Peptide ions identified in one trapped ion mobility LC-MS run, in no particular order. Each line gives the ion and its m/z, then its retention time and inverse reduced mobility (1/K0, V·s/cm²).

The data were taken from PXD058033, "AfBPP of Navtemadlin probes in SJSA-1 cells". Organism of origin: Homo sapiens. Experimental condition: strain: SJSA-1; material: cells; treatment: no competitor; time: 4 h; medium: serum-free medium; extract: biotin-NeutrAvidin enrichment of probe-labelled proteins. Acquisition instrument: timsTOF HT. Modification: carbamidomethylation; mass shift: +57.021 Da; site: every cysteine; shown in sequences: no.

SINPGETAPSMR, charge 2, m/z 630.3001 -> 1/K0 0.976, RT 6.8 min
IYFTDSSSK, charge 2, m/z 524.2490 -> 1/K0 0.900, RT 7.2 min
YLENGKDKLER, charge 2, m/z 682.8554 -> 1/K0 1.017, RT 4.1 min
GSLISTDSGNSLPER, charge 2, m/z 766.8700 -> 1/K0 1.034, RT 9.1 min
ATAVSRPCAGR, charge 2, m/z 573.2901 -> 1/K0 0.908, RT 2.8 min
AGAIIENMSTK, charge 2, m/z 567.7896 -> 1/K0 0.913, RT 8.1 min
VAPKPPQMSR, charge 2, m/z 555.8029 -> 1/K0 0.966, RT 4.6 min
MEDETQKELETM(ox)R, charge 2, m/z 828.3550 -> 1/K0 1.073, RT 5.1 min
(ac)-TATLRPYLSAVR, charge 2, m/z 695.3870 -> 1/K0 1.058, RT 14.8 min
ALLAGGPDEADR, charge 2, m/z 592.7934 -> 1/K0 0.958, RT 7.8 min
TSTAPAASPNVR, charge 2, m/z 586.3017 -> 1/K0 0.905, RT 4.0 min
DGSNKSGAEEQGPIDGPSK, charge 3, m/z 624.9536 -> 1/K0 0.874, RT 4.0 min
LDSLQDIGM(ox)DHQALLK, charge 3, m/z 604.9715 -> 1/K0 0.902, RT 12.4 min
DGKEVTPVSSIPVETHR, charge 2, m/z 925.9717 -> 1/K0 1.124, RT 8.3 min
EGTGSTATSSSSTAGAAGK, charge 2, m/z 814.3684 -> 1/K0 1.075, RT 2.5 min
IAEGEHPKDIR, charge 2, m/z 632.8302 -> 1/K0 0.966, RT 3.3 min
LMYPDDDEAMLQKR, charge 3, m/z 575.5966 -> 1/K0 0.913, RT 10.0 min
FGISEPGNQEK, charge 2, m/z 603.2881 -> 1/K0 0.928, RT 7.3 min
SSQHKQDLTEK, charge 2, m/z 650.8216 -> 1/K0 0.960, RT 1.7 min
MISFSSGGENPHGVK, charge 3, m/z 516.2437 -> 1/K0 0.876, RT 8.1 min
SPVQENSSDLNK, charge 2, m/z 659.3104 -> 1/K0 0.954, RT 4.0 min
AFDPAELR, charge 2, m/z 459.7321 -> 1/K0 0.861, RT 9.8 min
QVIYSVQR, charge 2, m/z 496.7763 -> 1/K0 0.892, RT 6.7 min
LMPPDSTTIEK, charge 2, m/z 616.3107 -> 1/K0 0.951, RT 8.0 min
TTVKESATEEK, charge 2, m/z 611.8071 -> 1/K0 0.932, RT 2.3 min
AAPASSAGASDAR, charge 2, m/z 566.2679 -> 1/K0 0.890, RT 2.4 min
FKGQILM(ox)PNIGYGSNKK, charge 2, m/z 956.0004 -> 1/K0 1.183, RT 8.7 min
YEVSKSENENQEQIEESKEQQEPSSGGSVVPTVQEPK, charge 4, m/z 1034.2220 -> 1/K0 1.000, RT 8.3 min
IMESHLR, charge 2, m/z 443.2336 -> 1/K0 0.857, RT 4.2 min
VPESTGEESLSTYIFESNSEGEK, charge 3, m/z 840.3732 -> 1/K0 1.089, RT 15.1 min
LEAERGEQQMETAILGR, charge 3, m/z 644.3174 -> 1/K0 0.883, RT 12.2 min
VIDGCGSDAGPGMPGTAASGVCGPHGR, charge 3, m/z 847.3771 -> 1/K0 1.114, RT 8.1 min
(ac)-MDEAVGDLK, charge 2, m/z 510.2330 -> 1/K0 0.878, RT 12.5 min
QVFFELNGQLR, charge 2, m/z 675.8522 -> 1/K0 0.989, RT 15.8 min
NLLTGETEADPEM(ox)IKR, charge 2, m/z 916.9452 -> 1/K0 1.174, RT 9.4 min
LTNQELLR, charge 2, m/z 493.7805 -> 1/K0 0.893, RT 7.8 min
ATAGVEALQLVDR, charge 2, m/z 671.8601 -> 1/K0 0.965, RT 13.9 min
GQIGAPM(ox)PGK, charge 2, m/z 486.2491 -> 1/K0 0.868, RT 4.4 min
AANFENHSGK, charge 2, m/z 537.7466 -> 1/K0 0.876, RT 2.4 min
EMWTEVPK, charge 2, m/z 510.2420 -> 1/K0 0.926, RT 9.9 min
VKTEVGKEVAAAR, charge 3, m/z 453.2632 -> 1/K0 0.865, RT 4.1 min
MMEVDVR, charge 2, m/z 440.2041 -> 1/K0 0.861, RT 8.1 min
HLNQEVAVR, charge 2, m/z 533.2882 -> 1/K0 0.918, RT 4.4 min
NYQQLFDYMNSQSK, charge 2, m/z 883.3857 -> 1/K0 1.119, RT 15.2 min
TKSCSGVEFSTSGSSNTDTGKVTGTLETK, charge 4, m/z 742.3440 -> 1/K0 1.038, RT 8.3 min
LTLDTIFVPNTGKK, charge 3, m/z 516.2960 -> 1/K0 0.886, RT 15.0 min
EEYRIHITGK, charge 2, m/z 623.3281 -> 1/K0 0.986, RT 8.3 min
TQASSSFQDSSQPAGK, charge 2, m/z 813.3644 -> 1/K0 1.052, RT 4.0 min
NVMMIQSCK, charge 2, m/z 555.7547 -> 1/K0 0.919, RT 7.9 min
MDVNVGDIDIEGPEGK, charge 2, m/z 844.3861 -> 1/K0 1.084, RT 14.5 min
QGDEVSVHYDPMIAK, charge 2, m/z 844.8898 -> 1/K0 1.132, RT 9.6 min
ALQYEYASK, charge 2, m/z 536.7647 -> 1/K0 0.910, RT 6.2 min
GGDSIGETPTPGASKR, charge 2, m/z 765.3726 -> 1/K0 1.033, RT 4.4 min
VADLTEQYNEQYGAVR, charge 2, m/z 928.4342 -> 1/K0 1.139, RT 9.8 min
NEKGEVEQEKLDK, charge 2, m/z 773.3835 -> 1/K0 1.038, RT 3.1 min
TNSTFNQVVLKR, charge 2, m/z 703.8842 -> 1/K0 1.032, RT 8.3 min
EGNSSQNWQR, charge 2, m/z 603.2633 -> 1/K0 0.905, RT 3.4 min
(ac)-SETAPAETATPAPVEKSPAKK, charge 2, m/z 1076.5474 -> 1/K0 1.260, RT 5.6 min
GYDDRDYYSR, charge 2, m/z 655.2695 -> 1/K0 0.976, RT 4.6 min
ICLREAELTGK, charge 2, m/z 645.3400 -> 1/K0 0.997, RT 7.8 min
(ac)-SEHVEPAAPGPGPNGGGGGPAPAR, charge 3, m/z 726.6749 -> 1/K0 0.936, RT 6.6 min
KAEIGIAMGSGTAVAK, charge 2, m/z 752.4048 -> 1/K0 1.081, RT 8.6 min
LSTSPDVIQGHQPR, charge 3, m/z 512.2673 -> 1/K0 0.889, RT 6.8 min
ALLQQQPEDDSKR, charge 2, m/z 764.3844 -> 1/K0 1.059, RT 5.0 min
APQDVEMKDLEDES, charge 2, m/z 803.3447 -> 1/K0 1.049, RT 9.5 min
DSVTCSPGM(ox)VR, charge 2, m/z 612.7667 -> 1/K0 0.921, RT 4.4 min
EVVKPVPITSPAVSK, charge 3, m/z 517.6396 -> 1/K0 0.925, RT 8.6 min